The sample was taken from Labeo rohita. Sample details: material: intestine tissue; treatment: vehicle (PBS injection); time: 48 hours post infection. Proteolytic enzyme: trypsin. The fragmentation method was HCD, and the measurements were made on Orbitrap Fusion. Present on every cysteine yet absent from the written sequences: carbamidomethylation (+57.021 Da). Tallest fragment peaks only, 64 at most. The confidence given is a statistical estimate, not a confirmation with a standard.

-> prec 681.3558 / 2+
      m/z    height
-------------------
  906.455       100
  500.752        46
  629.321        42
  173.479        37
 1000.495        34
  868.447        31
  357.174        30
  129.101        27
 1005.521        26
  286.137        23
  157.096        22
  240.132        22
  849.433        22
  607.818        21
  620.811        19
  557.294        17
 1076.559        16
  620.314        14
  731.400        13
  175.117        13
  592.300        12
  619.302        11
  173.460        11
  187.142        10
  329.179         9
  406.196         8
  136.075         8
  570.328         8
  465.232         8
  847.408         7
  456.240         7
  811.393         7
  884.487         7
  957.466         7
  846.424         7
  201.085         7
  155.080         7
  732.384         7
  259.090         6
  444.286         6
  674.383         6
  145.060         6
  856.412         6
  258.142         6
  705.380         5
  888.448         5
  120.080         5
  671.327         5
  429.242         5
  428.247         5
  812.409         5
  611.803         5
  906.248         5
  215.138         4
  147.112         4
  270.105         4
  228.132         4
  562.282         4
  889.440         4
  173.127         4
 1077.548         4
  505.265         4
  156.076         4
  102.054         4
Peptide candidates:
1. GVEAVGGSLSVSGSR	99%
Modifications: none
Precursor error: +1.8 ppm
Share of listed intensity explained: 41%
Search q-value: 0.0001
Precursor neutral mass: 1360.697 Da
Order taken from the database: G1-V2, G7-S8, S12-S14
Ion assignments:
mz,ion
102.054,E immonium
129.101,a(2)+
157.096,b(2)+
175.117,y(1)+
228.132,AVG internal
258.142,a(3)+
286.137,b(3)+
329.179,a(4)+
357.174,b(4)+
406.196,y(4)+
428.247,a(5)+
456.240,b(5)+
505.265,y(5)+
592.300,y(6)+
705.380,y(7)+
849.433,y(9)+
888.448,y(10)-H2O+
906.455,y(10)+
1005.521,y(11)+
1076.559,y(12)+
Another precursor seems to contribute: GGGNDLDIGGVGDSK (2+), giving y(1)+ 147.112, y(6)+ 562.282, y(7)+ 619.302, y(8)+ 732.384, y(9)+ 847.408